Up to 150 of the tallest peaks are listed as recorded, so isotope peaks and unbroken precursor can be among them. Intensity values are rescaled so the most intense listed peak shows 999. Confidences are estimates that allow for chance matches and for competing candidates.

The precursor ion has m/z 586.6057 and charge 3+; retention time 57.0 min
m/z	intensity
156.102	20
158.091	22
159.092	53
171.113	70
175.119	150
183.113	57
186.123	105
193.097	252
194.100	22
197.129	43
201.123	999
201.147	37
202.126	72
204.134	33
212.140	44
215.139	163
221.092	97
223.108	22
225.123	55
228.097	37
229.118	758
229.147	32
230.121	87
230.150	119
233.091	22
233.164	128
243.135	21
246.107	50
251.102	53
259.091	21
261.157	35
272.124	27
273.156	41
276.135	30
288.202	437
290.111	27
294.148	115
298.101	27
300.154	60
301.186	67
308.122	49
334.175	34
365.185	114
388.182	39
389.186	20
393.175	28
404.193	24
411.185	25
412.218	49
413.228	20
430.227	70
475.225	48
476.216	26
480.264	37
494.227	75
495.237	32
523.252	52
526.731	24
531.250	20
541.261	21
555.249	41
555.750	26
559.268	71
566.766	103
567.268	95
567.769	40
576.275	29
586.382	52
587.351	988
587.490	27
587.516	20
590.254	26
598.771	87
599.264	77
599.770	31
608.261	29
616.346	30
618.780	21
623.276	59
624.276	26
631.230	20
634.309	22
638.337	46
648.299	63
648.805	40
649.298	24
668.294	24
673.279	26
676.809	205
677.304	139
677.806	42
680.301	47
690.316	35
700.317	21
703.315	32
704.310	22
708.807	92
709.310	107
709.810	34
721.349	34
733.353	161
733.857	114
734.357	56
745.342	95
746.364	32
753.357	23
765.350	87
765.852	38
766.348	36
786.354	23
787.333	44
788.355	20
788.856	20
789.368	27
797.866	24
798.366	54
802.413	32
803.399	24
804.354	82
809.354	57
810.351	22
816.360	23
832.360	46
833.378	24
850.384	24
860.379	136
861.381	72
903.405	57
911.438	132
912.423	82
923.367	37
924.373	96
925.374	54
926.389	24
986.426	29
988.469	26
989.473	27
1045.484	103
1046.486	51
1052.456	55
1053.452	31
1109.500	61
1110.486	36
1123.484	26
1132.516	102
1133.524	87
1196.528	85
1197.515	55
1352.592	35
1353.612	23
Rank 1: VELGYSGKDWEEAM[Oxidation]K (0.99)
Modifications: oxidation on M14 | Elemental formula: C77H116N18O27S | Calculated mass: 1756.7978 Da | Error: -1.4 ppm | Matched intensity: 48% | Taxon: Cupriavidus metallidurans | Measured neutral mass: 1756.795 Da
Annotated peaks:
159.092  W immonium
201.123  a2
202.126  a2 13C
229.118  b2
230.121  b2 13C
230.150  y2-CH4SO
273.156  internal SGK
276.135  y2-H2O
290.111  internal GYS-H2O
294.148  y2
300.154  internal ELG
301.186  y3-CH4SO
308.122  internal GYS
334.175  internal LGY
365.185  y3
388.182  internal SGKD
389.186  internal SGKD 13C
430.227  y4-CH4SO
476.216  y4-H2O
494.227  y4
523.252  y9-CH4SO²⁺
526.731  y8²⁺
555.249  y9²⁺
555.750  y9²⁺ 13C
559.268  b10-H2O²⁺
566.766  y10-CH4SO²⁺
567.268  y10-CH4SO²⁺ 13C
567.769  y10-CH4SO²⁺ 13C2
590.254  y10-NH3²⁺
598.771  y10²⁺
623.276  y5
624.276  y5 13C
648.299  y11-CH4SO²⁺
648.805  y11-CH4SO²⁺ 13C
676.809  y12-CH4SO²⁺
680.301  y11²⁺
708.807  y12²⁺
709.310  y12²⁺ 13C
709.810  y12²⁺ 13C2
733.353  y13-CH4SO²⁺
733.857  y13-CH4SO²⁺ 13C
734.357  y13-CH4SO²⁺ 13C2
765.350  y13²⁺
765.852  y13²⁺ 13C
766.348  y13²⁺ 13C2
809.354  y6
810.351  y6 13C
860.379  y7-CH4SO
861.381  y7-CH4SO 13C
924.373  y7
925.374  y7 13C
988.469  y8-CH4SO
989.473  y8-CH4SO 13C
1052.456  y8
1053.452  y8 13C
1109.500  y9
1196.528  y10

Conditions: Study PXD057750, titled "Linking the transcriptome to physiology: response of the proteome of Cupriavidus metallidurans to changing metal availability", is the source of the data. The sample was taken from Cupriavidus metallidurans CH34. The sample: medium: Tris-buffered mineral salt medium with sodium gluconate. Proteins were subjected to digestion with trypsin. Data were collected with HCD fragmentation on Orbitrap Exploris 480.